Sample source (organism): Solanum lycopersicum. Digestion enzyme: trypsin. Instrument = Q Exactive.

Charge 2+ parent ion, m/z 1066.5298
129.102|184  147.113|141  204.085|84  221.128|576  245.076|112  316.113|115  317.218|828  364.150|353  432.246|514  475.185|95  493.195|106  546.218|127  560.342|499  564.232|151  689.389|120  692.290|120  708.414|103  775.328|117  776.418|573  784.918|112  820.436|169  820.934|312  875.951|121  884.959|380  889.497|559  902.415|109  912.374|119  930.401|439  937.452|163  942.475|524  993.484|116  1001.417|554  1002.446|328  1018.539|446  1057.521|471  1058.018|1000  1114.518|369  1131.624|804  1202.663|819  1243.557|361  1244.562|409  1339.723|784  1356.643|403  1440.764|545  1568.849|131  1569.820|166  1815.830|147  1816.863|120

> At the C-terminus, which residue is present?
Residue: lysine (K).

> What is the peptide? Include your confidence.
  TFDEAQTHALELSEKDGLK - 99%

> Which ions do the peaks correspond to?
* 129.102 = y1-H2O
* 147.113 = y1
* 221.128 = a2
* 245.076 = internal DE
* 316.113 = internal DEA
* 317.218 = y3
* 364.150 = b3
* 432.246 = y4
* 475.185 = b4-H2O
* 493.195 = b4
* 546.218 = b5-H2O
* 560.342 = y5
* 564.232 = b5
* 689.389 = y6
* 692.290 = b6
* 775.328 = b7-H2O
* 776.418 = y7
* 784.918 = y14^2
* 820.436 = y15^2
* 820.934 = y15^2+i
* 875.951 = y16-H2O^2
* 884.959 = y16^2
* 889.497 = y8
* 912.374 = b8-H2O
* 930.401 = b8
* 942.475 = y17^2
* 993.484 = b18^2
* 1018.539 = y9
* 1057.521 = prec-H2O^2
* 1058.018 = prec-NH3^2
* 1114.518 = b10
* 1131.624 = y10
* 1202.663 = y11
* 1243.557 = b11
* 1244.562 = b11+i
* 1339.723 = y12
* 1356.643 = b12
* 1440.764 = y13
* 1568.849 = y14
* 1815.830 = b16

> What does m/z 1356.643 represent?
Assignment for m/z 1356.643: b12, i.e. the first 12 residues (TFDEAQTHALEL), charge 1+.